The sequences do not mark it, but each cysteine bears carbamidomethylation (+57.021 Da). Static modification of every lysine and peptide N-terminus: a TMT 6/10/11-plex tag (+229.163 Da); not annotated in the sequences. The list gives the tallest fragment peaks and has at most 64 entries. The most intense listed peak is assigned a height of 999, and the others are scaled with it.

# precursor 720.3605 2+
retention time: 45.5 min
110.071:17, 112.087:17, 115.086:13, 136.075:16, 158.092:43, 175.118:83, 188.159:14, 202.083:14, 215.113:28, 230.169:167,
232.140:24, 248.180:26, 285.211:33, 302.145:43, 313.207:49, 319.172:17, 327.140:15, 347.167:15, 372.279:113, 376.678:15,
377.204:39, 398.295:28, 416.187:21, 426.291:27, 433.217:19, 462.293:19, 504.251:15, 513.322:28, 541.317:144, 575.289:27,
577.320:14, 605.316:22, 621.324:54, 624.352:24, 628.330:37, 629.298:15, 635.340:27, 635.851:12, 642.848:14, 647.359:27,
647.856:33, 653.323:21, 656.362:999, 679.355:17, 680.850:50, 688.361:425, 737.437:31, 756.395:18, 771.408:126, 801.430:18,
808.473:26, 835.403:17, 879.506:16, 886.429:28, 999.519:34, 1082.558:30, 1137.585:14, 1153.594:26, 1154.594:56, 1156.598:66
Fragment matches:
175.12 y1
232.14 y2
319.17 y3
433.22 y4
504.25 y5
575.29 y6
835.40 y8
377.20 b1
605.32 b3
158.09 y1-NH3
215.11 y2-NH3
302.15 y3-NH3
416.19 y4-NH3
771.41 y8-CH4SO
886.43 y9-CH4SO
999.52 y10-CH4SO
426.29 b2-CH4SO
541.32 b3-CH4SO
801.43 b5-CH4SO
462.29 a2
577.32 a3
688.36 parent-CH4SO++
112.09 imm R-NH3
230.17 cleaved tag
Peptide: M[Oxidation]IDM[Oxidation]LAANSGR (99%)
Molecular formula: C55[13C]4H103N16[15N]O20S2
Calculated mass: 1438.7111 Da
Share of listed intensity explained: 41%
Bonds covered: 8 of 10
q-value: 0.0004
Protein match: Probable ATP-dependent RNA helicase DDX46 (Ddx46, Q569Z5)
Precursor neutral mass: 1438.706 Da
Residues the ladder does not order: I2-D3, M4-L5

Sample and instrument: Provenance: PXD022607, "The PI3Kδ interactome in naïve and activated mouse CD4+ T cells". Source organism: Mus musculus. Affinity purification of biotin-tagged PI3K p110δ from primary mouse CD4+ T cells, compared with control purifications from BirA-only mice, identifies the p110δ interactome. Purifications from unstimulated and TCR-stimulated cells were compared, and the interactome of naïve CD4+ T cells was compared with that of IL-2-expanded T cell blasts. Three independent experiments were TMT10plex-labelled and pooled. Experimental condition: material: CD4+ T cell blasts; extract: streptavidin affinity purification; mixed: p110δ-AviTag vs control pull-down, unstimulated vs TCR-stimulated. The proteins had been digested by trypsin. How were the spectra acquired? On Q Exactive Plus, using HCD.